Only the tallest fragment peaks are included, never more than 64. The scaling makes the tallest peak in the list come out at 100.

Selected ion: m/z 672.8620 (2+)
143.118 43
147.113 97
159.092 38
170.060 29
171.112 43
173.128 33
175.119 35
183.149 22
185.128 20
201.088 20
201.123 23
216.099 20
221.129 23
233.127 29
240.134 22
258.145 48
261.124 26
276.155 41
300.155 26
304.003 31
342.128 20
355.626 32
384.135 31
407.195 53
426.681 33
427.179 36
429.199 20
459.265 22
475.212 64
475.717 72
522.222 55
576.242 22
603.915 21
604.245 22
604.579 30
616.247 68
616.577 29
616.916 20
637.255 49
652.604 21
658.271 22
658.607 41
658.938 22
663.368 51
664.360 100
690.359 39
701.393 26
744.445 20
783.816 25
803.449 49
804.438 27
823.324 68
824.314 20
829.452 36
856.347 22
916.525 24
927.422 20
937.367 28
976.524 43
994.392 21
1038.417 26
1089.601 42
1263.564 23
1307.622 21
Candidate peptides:
1) VAEEILMNAINK: 0.99
Modified residues: none; Elemental formula: C58H101N15O19S; Error: -1.8 ppm; Share of listed intensity explained: 15%; Bond coverage: 6 of 11; Protein: Retrotransposon-like protein 1 (RTL1, Q52QI2); Residues: 172-183; Observed mass: 1343.709 Da
Assignments:
143.12,a2
147.11,y1
171.11,b2
300.16,b3
429.20,b4
690.36,y6
803.45,y7
916.53,y8
Further peaks fit a co-eluting peptide: QQLFQELQGVR [z=2] - y1 175.12, y4 459.27, y6 701.39, y7 829.45, y8 976.52, y9 1089.60

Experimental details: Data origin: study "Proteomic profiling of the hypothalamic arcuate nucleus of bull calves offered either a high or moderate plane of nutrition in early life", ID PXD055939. The sample material stems from Bos taurus. Recorded for this sample: material: hypothalamic arcuate nucleus. enzyme=trypsin. Which instrument and fragmentation? Q Exactive HF and HCD.